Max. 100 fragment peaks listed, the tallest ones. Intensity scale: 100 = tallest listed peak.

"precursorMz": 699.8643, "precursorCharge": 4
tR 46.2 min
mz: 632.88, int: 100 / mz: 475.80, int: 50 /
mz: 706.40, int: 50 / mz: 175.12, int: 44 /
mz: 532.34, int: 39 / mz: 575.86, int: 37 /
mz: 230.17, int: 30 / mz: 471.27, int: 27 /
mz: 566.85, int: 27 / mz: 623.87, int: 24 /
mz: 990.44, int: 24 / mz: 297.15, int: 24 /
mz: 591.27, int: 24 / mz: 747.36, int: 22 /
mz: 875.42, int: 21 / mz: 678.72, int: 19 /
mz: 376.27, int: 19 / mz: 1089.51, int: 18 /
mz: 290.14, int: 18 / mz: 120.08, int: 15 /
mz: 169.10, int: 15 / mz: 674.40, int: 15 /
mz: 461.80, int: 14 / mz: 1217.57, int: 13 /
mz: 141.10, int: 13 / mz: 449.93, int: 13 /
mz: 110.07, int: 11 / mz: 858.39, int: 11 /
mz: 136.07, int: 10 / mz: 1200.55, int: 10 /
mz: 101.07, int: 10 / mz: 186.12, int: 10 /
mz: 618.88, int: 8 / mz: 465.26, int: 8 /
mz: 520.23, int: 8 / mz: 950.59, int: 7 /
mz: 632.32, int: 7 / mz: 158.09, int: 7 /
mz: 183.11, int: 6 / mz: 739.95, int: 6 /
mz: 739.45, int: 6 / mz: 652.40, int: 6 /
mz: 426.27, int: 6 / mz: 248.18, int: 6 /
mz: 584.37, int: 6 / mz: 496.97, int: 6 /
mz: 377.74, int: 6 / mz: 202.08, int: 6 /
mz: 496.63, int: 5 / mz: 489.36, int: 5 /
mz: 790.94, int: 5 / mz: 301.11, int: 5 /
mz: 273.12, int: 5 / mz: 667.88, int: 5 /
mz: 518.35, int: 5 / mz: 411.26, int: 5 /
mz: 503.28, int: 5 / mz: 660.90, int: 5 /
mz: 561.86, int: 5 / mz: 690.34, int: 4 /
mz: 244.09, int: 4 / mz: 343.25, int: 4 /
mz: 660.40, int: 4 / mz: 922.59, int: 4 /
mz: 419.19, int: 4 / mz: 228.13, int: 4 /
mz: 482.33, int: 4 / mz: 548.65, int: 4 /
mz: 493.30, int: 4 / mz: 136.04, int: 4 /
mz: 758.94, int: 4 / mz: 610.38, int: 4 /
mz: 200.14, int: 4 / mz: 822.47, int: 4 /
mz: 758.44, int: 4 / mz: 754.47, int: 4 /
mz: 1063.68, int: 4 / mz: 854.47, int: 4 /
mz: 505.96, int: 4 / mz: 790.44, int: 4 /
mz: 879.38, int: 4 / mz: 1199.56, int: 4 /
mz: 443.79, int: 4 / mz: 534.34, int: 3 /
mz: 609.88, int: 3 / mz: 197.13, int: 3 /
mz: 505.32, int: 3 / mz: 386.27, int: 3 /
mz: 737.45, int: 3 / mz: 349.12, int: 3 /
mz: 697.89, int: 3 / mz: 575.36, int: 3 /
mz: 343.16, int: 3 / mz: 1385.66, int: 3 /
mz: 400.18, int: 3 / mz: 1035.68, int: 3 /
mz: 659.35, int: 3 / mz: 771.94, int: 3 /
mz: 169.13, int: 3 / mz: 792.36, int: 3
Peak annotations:
* 175.12 = y(1)
* 290.14 = y(2)
* 419.19 = y(3)
* 520.23 = y(4)
* 591.27 = y(5)
* 690.34 = y(6)
* 747.36 = y(7)
* 875.42 = y(8)
* 990.44 = y(9)
* 1089.51 = y(10)
* 1217.57 = y(11)
* 1385.66 = y(13)
* 386.27 = b(1)
* 754.47 = b(5)
* 377.74 = b(5)^2
* 426.27 = b(6)^2
* 950.59 = b(7)
* 475.80 = b(7)^2
* 1063.68 = b(8)
* 532.34 = b(8)^2
* 575.86 = b(9)^2
* 632.88 = b(10)^2
* 706.40 = b(11)^2
* 790.44 = b(13)^2
* 854.47 = b(14)^2
* 158.09 = y(1)-NH3
* 273.12 = y(2)-NH3
* 858.39 = y(8)-NH3
* 1199.56 = y(11)-H2O
* 1200.55 = y(11)-NH3
* 482.33 = b(2)-NH3
* 737.45 = b(5)-NH3
* 566.85 = b(9)-H2O^2
* 623.87 = b(10)-H2O^2
* 697.89 = b(11)-NH3^2
* 922.59 = a(7)
* 1035.68 = a(8)
* 141.10 = internal PA-CO
* 169.10 = internal PA
* 169.13 = internal PV-CO
* 197.13 = internal PV
* 200.14 = internal QV-CO
* 202.08 = internal SN
* 228.13 = internal QV
* 244.09 = internal DQ
* 297.15 = internal PAQ
* 301.11 = internal DQG
* 343.16 = internal QVD
* 349.12 = internal SNM[Oxidation]
* 400.18 = internal VDQG
* 101.07 = immonium Q
* 230.17 = cleaved tag
* 790.94 = b(13)^2 M+1
Sequence: [TMT6plex]-RLPASPVISNM[Oxidation]PAQVDQGVATEDR
Assignment confidence: high, 99%
Also possible: nothing close
Modifications: a TMT 6/10/11-plex tag on the N-terminus and oxidation on M11; Formula: C115[13C]4H199N34[15N]O40S; Intensity explained: 70%; Backbone bonds with an ion: 19 of 23; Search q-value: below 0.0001; Protein's organism: Mus musculus; Observed mass: 2795.428 Da; Residues whose order the peaks leave open: L2-S5, P12-A13

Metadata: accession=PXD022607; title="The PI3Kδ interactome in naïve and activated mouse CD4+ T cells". The sample was sourced from Mus musculus. Sample details: material: CD4+ T cell blasts; extract: streptavidin affinity purification; mixed: p110δ-AviTag vs control pull-down, unstimulated vs TCR-stimulated. The protease here was trypsin. Spectra from Q Exactive Plus, fragmentation method HCD.